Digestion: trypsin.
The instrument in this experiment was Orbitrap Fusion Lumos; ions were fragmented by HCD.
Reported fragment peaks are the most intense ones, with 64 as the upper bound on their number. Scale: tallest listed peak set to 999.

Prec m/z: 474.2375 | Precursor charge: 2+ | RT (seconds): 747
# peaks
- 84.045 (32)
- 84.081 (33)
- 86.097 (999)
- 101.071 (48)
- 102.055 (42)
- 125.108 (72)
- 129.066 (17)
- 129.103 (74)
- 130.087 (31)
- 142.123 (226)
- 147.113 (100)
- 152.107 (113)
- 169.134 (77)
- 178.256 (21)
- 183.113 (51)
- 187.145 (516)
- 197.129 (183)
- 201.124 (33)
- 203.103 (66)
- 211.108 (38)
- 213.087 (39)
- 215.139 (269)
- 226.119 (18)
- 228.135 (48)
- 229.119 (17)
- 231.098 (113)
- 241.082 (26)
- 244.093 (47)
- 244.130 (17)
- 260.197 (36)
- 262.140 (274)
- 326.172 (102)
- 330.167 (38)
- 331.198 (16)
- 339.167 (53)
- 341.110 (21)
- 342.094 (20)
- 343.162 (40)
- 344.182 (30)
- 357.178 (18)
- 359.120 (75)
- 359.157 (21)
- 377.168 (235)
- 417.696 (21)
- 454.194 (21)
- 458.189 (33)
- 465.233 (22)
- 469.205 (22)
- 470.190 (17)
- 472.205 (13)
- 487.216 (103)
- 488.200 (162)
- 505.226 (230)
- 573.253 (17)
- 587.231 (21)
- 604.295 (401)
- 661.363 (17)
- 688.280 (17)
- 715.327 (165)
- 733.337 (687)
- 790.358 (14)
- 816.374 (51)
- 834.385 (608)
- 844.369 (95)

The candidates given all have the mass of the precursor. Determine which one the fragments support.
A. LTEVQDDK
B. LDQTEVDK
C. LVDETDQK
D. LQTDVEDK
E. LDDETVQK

LTEVQDDK, labeled A. Matched b and y ions per candidate: 10 for A, 6 for B, 3 for C, 4 for D and 4 for E.

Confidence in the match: 0.99
Peak labels: imm(E-H2O) = 84.045, imm(K-NH3) = 84.081, imm(L/I) = 86.097, imm(Q) = 101.071, imm(E) = 102.055, y1-H2O = 129.103, y1-NH3 = 130.087, y1 = 147.113, a2 = 187.145, b2-H2O = 197.129, internal EV-CO = 201.124, internal TE-CO = 203.103, internal EV-H2O = 211.108, internal TE-H2O = 213.087, b2 = 215.139, internal VQ = 228.135, internal EV = 229.119, internal TE = 231.098, internal QD = 244.093, y2-H2O = 244.130, y2 = 262.140, b3-H2O = 326.172, internal TEV = 330.167, internal EVQ-H2O = 339.167, internal VQD = 343.162, b3 = 344.182, internal EVQ = 357.178, internal QDD = 359.120, y3-H2O = 359.157, y3 = 377.168, y7^2 = 417.696, internal VQDD = 458.189, p-H2O^2 = 465.233, internal EVQD = 472.205, y4-H2O = 487.216, y4-NH3 = 488.200, y4 = 505.226, y5 = 604.295, y6-H2O = 715.327, y6 = 733.337, y7-H2O = 816.374, y7 = 834.385